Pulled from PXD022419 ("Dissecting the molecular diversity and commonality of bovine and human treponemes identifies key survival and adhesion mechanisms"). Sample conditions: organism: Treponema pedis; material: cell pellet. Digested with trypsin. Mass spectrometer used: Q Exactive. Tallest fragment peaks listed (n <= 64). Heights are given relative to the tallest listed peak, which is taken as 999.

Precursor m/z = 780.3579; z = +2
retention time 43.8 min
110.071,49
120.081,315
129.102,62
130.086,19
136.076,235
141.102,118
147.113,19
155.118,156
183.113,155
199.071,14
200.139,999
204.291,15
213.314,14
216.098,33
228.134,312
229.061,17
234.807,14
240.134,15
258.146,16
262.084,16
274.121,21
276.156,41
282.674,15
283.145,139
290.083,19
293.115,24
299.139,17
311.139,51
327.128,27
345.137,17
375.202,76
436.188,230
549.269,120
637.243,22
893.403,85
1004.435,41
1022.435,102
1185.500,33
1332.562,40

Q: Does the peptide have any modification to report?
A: Yes, specifically carbamidomethylation on C10.

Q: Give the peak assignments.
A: 147.113 (y1); 276.156 (y2); 436.188 (y3); 549.269 (y4); 893.403 (y7); 1022.435 (y8); 1185.500 (y9); 1332.562 (y10); 228.134 (b2); 375.202 (b3); 129.102 (y1-H2O); 130.086 (y1-NH3); 258.146 (y2-H2O); 1004.435 (y8-H2O); 200.139 (a2); 216.098 (internal NT); 274.121 (internal LC[Carbamidomethyl]); 283.145 (internal FY-CO); 293.115 (internal YE); 311.139 (internal FY); 327.128 (internal ENT-H2O); 345.137 (internal ENT); 120.081 (imm F); 136.076 (imm Y)

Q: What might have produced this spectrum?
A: NIFYENTELC[Carbamidomethyl]EK
Est. probability: 0.99
Next best: -

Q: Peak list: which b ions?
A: b2 and b3.

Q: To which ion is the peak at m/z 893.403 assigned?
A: m/z 893.403 is identified as y7, representing the last 7 residues (NTELCEK), charge 1+.